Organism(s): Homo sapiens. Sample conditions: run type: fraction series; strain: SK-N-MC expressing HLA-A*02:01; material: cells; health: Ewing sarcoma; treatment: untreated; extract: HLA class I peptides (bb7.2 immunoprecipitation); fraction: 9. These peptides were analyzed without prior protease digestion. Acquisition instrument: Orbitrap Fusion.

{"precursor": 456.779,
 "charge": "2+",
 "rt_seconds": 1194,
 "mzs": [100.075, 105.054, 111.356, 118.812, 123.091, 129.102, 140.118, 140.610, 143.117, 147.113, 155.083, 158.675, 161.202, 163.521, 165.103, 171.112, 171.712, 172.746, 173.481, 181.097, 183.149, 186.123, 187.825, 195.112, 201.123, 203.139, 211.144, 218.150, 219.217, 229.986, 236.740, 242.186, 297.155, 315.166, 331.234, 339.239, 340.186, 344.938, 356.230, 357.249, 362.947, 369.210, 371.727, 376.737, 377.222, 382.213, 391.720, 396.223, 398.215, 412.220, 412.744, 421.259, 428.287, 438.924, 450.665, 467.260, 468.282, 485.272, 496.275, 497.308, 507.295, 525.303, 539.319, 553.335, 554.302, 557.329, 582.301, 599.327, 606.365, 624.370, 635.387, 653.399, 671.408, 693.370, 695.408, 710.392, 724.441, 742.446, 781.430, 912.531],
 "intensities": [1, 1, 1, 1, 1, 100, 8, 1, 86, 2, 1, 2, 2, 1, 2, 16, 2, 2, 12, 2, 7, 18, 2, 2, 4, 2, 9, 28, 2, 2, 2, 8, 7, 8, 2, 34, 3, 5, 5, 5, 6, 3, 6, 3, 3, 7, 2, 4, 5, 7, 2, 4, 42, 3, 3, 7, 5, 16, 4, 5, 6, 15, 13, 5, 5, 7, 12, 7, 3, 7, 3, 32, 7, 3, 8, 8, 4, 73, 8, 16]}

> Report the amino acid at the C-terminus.
That is alanine (A).

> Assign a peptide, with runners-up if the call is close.
AVGKEPLKA [confident]

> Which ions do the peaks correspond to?
143.117 is a2, 171.112 is b2, 183.149 is int PL-CO, 186.123 is int GK, 201.123 is y2-NH3, 211.144 is int PL, 218.150 is y2, 242.186 is int LK, 297.155 is int GKE-H2O, 315.166 is int GKE, 331.234 is y3, 339.239 is int PLK, 340.186 is int EPL, 356.230 is b4, 371.727 is y7^2+, 412.220 is int GKEP, 412.744 is y8-NH3^2+, 421.259 is y8^2+, 428.287 is y4, 467.260 is b5-H2O, 468.282 is int KEPL, 485.272 is b5, 539.319 is y5-H2O, 557.329 is y5, 695.408 is b7, 724.441 is y7-H2O, 742.446 is y7
Looks chimeric with: RPSGPSKAL, charge 2, m/z 456.77; its peaks: 203.139 is y2, 398.215 is b4, 582.301 is b6, 710.392 is b7, 781.430 is b8